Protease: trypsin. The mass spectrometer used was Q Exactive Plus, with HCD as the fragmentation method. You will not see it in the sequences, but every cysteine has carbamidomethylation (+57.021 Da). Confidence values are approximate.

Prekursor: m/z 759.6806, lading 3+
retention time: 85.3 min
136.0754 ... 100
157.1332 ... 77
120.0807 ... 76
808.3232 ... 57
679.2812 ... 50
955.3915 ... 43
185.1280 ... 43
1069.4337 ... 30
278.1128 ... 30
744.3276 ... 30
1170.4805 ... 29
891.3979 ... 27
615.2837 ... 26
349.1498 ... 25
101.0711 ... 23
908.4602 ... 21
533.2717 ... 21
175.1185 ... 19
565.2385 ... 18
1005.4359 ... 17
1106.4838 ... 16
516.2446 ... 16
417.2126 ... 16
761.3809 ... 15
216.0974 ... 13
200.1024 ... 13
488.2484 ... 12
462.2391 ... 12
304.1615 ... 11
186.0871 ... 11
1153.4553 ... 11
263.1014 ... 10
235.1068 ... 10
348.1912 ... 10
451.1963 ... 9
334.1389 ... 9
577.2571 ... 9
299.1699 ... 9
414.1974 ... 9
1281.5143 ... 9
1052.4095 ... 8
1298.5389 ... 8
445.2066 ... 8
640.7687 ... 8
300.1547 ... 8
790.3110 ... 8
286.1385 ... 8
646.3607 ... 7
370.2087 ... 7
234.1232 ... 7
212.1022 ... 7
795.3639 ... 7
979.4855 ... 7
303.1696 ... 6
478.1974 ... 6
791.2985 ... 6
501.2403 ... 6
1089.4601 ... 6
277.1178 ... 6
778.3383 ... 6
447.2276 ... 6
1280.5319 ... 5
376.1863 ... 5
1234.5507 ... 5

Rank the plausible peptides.
ALYNALDFAQTNFENNM[Oxidation]ER 0.99

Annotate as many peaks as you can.
Y immonium at 136.0754; a2 at 157.1332; F immonium at 120.0807; y6 at 808.3232; y5 at 679.2812; y7 at 955.3915; b2 at 185.1280; y8 at 1069.4337; YN internal at 278.1128; y6-CH4SO at 744.3276; y9 at 1170.4805; y7-CH4SO at 891.3979; y5-CH4SO at 615.2837; YNA internal at 349.1498; Q immonium at 101.0711; b5 at 533.2717; y1 at 175.1185; y4 at 565.2385; y8-CH4SO at 1005.4359; y9-CH4SO at 1106.4838; b5-NH3 at 516.2446; b7 at 761.3809; TN internal at 216.0974; AQ internal at 200.1024; y2 at 304.1615; NA internal at 186.0871; y9-NH3 at 1153.4553; DF internal at 263.1014; DF-CO internal at 235.1068; b3 at 348.1912; y3 at 451.1963; DFA internal at 334.1389; NAL internal at 299.1699; NALD internal at 414.1974; y10-NH3 at 1281.5143; y8-NH3 at 1052.4095; y10 at 1298.5389; b4-NH3 at 445.2066; y10-H2O^2 at 640.7687; ALD internal at 300.1547; y6-H2O at 790.3110; b6 at 646.3607; b9 at 979.4855; y7^2 at 478.1974; y6-NH3 at 791.2985; y4-CH4SO at 501.2403; FE internal at 277.1178; y10-H2O at 1280.5319; LDF internal at 376.1863

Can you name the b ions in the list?
b2, b3, b5, b6, b7 and b9.

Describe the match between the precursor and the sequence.
The expected m/z is 759.6795, making the error +1.4 ppm.

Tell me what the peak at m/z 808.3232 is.
m/z 808.3232 corresponds to y6, i.e. the last 6 residues (ENNMER), charge 1+.